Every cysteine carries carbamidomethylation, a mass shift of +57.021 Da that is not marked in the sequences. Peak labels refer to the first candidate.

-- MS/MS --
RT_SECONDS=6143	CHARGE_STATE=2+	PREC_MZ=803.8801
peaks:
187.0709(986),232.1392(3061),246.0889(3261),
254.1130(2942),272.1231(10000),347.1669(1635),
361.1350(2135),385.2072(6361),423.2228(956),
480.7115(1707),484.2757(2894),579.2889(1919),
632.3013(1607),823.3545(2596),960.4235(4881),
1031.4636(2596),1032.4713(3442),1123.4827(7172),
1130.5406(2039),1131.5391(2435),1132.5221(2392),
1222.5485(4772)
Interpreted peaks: 579.2889 (y5); 823.3545 (y7 +ED); 960.4235 (y8 +H); 480.7115 (y8++); 1123.4827 (y9 +Y); 1222.5485 (y10 +V); 272.1231 (b3 +[Acetyl]-GTA); 385.2072 (b4 +L); 484.2757 (b5 +V); 254.1130 (b3-H2O)
Top hit: [Acetyl]-GTALVYHEDMTATR [0.90]
Modified residues: acetylation on the N-terminus
Calculated mass: 1605.7457 Da
Precursor error: -0.0 ppm
Intensity explained: 63%
Bond coverage: 6 of 13
Stretches of unproven order: G1-A3, E8-D9, M10-R14

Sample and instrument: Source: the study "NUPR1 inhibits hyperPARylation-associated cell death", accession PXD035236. Species: Homo sapiens. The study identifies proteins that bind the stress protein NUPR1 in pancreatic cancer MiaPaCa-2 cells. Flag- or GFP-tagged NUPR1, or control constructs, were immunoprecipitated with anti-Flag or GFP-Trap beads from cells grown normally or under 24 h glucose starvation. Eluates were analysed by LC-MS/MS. Sample details: strain: MiaPaCa-2; material: cell lysate immunoprecipitate; genotype: GFP-NUPR1 overexpression; treatment: control (complete DMEM); time: 24 h; extract: anti-GFP immunoprecipitation (GFP-Trap). Proteins were cut into peptides with trypsin. MS/MS on Q Exactive Plus, fragmentation by HCD.